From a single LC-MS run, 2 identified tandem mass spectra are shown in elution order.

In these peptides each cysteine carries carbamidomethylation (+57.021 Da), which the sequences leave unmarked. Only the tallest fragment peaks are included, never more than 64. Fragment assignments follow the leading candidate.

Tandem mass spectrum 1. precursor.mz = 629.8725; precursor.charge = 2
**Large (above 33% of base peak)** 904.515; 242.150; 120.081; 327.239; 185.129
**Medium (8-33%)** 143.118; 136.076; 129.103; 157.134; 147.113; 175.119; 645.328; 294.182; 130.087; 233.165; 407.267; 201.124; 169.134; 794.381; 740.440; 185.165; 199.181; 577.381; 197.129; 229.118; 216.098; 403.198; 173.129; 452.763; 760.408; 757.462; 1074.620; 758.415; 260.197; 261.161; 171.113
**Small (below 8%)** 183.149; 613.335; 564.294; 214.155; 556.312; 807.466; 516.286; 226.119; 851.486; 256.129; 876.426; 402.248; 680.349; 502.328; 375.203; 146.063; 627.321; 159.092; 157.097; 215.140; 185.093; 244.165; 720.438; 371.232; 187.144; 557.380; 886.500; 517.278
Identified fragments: 120.081: immonium F, 129.103: y1-H2O+, 130.087: y1-NH3+, 143.118: int GI-CO, 147.113: y1+, 157.097: int PS-CO, 157.134: a2+, 171.113: int GI, 185.093: int PS, 185.129: b2+, 214.155: a3+, 233.165: int FL-CO, 242.150: b3+, 256.129: int PSA, 260.197: y2+, 261.161: int FL, 371.232: y3-H2O+, 403.198: int PSAF, 452.763: y8++, 502.328: y4+, 516.286: int PSAFL, 645.328: int PSAFLE, 720.438: y6+, 807.466: y7+, 886.500: y8-H2O+, 904.515: y8+, 1074.620: y10+
ID: IAGIPSAFLELK (secure)
Calculated mass: 1257.7333 Da
Bond coverage: 8 of 11
Protein's organism: Homo sapiens

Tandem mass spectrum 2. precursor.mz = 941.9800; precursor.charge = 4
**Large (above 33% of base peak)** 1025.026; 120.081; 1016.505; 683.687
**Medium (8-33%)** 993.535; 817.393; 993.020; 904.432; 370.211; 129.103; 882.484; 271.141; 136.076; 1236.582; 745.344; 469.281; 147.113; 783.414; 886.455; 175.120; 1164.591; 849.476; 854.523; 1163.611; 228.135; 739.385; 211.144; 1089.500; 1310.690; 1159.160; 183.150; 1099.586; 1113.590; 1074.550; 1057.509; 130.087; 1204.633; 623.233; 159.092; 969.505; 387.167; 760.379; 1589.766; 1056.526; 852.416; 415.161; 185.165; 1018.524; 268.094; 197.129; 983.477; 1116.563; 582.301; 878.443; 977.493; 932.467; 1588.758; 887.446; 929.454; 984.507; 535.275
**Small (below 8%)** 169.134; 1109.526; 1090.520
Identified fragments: 120.081: immonium F, 129.103: y1-H2O+, 130.087: y1-NH3+, 147.113: y1+, 159.092: immonium W, 169.134: int VP-CO, 197.129: int VP, 228.135: int QV, 271.141: b3+, 370.211: b4+, 469.281: b5+, 535.275: y4+, 582.301: y10++, 683.687: y18+++, 783.414: b7+, 852.416: y7+, 882.484: b8+, 969.505: b9+, 993.020: y18-CH4SO++, 1016.505: y18-NH3++, 1025.026: y18++, 1074.550: y19++, 1116.563: b10+, 1163.611: y10+, 1310.690: y11+
ID: AAQVVQWVSFADSDIVPPASTWVFPTLGIM[Oxidation]HHNK (probable)
Calculated mass: 3763.8821 Da
Bond coverage: 14 of 33
Protein's organism: Homo sapiens

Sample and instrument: Sampled organism(s): Homo sapiens. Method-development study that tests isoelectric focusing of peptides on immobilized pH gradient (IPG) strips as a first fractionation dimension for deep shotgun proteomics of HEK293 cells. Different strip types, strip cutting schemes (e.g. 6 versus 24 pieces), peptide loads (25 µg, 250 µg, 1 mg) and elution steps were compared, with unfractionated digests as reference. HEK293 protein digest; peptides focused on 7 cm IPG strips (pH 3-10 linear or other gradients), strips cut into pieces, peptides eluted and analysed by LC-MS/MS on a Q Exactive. Fragmentation type: HCD.